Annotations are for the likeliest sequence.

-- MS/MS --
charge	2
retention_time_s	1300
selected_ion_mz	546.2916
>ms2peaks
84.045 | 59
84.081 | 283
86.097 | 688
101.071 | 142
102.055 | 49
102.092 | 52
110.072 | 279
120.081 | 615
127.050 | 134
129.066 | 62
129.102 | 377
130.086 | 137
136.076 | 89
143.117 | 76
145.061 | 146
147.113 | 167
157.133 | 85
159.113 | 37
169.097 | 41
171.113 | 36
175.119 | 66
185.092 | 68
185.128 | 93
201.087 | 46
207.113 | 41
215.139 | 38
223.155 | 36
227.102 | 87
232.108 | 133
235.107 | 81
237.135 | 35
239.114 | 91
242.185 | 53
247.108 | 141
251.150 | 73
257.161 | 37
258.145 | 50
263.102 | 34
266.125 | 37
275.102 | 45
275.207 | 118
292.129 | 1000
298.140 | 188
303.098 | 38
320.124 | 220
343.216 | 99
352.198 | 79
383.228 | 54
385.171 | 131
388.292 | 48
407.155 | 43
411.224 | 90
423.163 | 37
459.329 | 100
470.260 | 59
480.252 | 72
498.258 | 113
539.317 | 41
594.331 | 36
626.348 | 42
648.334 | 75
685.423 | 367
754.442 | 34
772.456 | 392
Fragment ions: 147.113: y1 +K, 275.207: y2 +K, 388.292: y3 +L, 459.329: y4 +A, 685.423: y6 +PE, 343.216: y6^2+, 772.456: y7 +S, 320.124: b2 +D(cam)F, 407.155: b3 +S, 129.102: y1-H2O, 130.086: y1-NH3, 754.442: y7-H2O, 145.061: a1, 292.129: a2, 157.133: int AL-CO, 185.092: int SP, 185.128: int AL, 201.087: int EA, 207.113: int FS-CO, 227.102: int PE, 235.107: int FS, 242.185: int LK, 298.140: int PEA, 385.171: int SPEA, 411.224: int PEAL, 539.317: int PEALK, 84.045: imm E-H2O, 84.081: imm K-NH3, 86.097: imm L/I, 102.055: imm E, 120.081: imm F
Assignment: D(cam)FSPEALKK
Posterior probability: 0.35
Close rivals: (cam)-DFSPEALKK (0.30)
Positional isomers that this scan does not fully resolve.
Neutral mass: 1090.569 Da

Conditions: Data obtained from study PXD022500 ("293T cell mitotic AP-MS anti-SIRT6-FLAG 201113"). Taxonomy: Homo sapiens. Sample conditions: strain: HEK293T; material: cells; treatment: paclitaxel (mitotic arrest); time: mitosis; medium: DMEM with 10% fetal bovine serum; extract: anti-FLAG immunoprecipitation, in-gel digest. Digestion enzyme: trypsin. Instrument: Q Exactive HF, HCD.